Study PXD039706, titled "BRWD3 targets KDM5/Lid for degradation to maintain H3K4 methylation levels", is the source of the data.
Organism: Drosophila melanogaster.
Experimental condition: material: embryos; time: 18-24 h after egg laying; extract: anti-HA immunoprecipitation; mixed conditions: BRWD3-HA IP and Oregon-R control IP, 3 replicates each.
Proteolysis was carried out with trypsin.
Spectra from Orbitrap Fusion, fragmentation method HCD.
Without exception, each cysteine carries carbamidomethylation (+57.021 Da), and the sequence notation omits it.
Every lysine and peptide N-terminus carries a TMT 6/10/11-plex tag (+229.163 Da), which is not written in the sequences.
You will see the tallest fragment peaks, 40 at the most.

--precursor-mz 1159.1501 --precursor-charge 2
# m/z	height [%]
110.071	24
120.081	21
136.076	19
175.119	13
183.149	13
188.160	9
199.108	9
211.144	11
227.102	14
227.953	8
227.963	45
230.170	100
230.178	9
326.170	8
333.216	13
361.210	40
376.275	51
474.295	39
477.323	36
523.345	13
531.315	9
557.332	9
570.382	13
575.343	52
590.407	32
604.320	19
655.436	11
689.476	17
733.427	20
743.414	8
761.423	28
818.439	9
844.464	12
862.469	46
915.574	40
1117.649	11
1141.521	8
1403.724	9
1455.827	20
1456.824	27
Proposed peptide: MLTWTPLESNPEVLTK, 0.99
Molecular formula: C100[13C]8H175N21[15N]2O30S
Calculated monoisotopic mass: 2316.2805 Da
Mass error: +2.2 ppm
Bond coverage: 10 of 15
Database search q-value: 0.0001
Source protein: Ubiquitin carboxyl-terminal hydrolase (Uch, P35122)
Protein positions: 1-16
Organism: Drosophila melanogaster
Peak labels: 183.149 is internal-PL-CO | 199.108 is internal-TP | 211.144 is internal-PL | 227.102 is internal-PE | 230.170 is tag ion | 326.170 is internal-PEV | 333.216 is a1 | 361.210 is b1 | 376.275 is y1 | 474.295 is b2 | 477.323 is y2 | 557.332 is b3-H2O | 575.343 is b3 | 590.407 is y3 | 689.476 is y4 | 733.427 is a4 | 743.414 is b4-H2O | 761.423 is b4 | 844.464 is b5-H2O | 862.469 is b5 | 915.574 is y6 | 1455.827 is y11 | 1456.824 is y11 M+1